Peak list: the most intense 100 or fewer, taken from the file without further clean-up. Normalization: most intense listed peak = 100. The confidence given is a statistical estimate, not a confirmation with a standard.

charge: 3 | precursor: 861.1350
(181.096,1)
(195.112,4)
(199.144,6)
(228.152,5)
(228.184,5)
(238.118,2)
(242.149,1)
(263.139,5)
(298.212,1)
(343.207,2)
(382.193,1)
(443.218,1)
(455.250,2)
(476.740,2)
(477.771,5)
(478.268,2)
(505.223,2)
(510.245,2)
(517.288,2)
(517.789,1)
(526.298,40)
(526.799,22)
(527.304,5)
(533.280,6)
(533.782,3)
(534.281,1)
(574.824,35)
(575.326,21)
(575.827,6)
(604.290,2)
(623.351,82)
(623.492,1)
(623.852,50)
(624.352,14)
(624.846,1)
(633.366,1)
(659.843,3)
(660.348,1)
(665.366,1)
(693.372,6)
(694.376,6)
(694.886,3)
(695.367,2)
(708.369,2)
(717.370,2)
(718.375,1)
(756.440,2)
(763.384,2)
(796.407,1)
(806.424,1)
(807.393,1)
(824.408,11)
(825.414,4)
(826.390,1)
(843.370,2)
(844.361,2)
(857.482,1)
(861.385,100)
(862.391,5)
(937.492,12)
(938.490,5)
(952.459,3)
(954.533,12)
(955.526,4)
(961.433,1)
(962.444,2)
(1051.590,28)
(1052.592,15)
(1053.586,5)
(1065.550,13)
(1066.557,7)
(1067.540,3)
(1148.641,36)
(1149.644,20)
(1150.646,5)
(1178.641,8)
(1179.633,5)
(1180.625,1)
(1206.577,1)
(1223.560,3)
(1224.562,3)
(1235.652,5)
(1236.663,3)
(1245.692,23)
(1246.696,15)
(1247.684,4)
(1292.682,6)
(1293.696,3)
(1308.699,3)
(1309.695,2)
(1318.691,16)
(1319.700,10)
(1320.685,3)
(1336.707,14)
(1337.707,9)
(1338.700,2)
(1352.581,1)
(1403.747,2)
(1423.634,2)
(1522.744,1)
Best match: IGSNALHMIQLGTPPPPTTQALPAR
Reliability: confident, 99%
Mods: none
Theoretical neutral mass: 2580.3846 Da
Bond coverage: 14 of 24
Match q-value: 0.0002
Species: Equus caballus
Observed mass: 2580.383 Da
Residues whose order the peaks leave open: I1-A5, L6-H7, T19-L22, P23-R25
Fragment matches: 343.207 y3; 756.440 y7; 857.482 y8; 954.533 y9; 477.771 y9^2+; 1051.590 y10; 526.298 y10^2+; 1148.641 y11; 574.824 y11^2+; 1245.692 y12; 623.351 y12^2+; 1403.747 y14; 443.218 b5; 693.372 b7; 824.408 b8; 937.492 b9; 1065.550 b10; 533.280 b10^2+; 1178.641 b11; 1235.652 b12; 1336.707 b13; 517.288 y10-H2O^2+; 665.366 y13-NH3^2+; 807.393 b8-NH3; 1318.691 b13-H2O; 659.843 b13-H2O^2+; 708.369 b14-H2O^2+; 1150.646 a11; 195.112 internal-PP; 242.149 internal-IQ; 382.193 internal-LHM; 510.245 internal-HMIQ; 478.268 y9^2+ iso1; 517.789 y10-H2O^2+ iso1; 526.799 y10^2+ iso1; 527.304 y10^2+ iso2; 533.782 b10^2+ iso1; 534.281 b10^2+ iso2; 575.326 y11^2+ iso1; 575.827 y11^2+ iso2; 623.852 y12^2+ iso1; 624.352 y12^2+ iso2; 660.348 b13-H2O^2+ iso1; 825.414 b8 iso1; 938.490 b9 iso1; 1052.592 y10 iso1; 1053.586 y10 iso2; 1066.557 b10 iso1; 1149.644 y11 iso1; 1236.663 b12 iso1; 1246.696 y12 iso1; 1319.700 b13-H2O iso1; 1337.707 b13 iso1; 1338.700 b13 iso2

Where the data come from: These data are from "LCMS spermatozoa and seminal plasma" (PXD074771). Taxon: Equus caballus. The sample: material: spermatozoa (semen pellet). The sample was digested using trypsin. The mass spectrometer used was Q Exactive HF, with HCD as the fragmentation method.